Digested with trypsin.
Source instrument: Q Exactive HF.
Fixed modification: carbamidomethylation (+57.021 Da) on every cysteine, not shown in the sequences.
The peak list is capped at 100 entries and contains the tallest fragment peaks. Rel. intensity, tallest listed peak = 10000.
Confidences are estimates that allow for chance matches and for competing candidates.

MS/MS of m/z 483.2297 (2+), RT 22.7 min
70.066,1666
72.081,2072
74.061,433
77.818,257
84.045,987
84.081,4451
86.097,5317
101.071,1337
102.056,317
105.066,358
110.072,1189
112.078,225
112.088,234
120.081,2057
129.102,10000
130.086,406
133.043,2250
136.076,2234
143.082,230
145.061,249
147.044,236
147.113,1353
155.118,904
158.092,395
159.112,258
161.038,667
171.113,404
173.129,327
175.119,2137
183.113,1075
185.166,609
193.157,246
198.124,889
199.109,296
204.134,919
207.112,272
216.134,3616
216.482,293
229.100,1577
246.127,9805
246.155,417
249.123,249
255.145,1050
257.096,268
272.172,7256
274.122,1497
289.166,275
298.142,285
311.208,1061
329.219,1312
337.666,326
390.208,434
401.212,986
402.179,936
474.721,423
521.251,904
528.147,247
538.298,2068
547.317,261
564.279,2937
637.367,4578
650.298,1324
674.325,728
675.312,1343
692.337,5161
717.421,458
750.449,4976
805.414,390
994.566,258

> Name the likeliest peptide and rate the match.
CLQYEPR [firm]

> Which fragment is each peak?
* 246.13 = a2
* 272.17 = y2
* 86.10 = Imm-L/I
* 692.34 = y5
* 564.28 = y4
* 133.04 = a1
* 136.08 = Imm-Y
* 175.12 = y1
* 70.07 = Imm-P
* 274.12 = b2
* 675.31 = y5-NH3
* 101.07 = Imm-Q
* 255.15 = y2-NH3
* 84.05 = Imm-E-H2O
* 401.21 = y3
* 402.18 = b3
* 674.33 = y5-H2O
* 474.72 = prec-NH3²⁺
* 158.09 = y1-NH3
* 805.41 = y6
* 337.67 = y5-H2O²⁺
* 102.06 = Imm-E
* 112.09 = Imm-R-NH3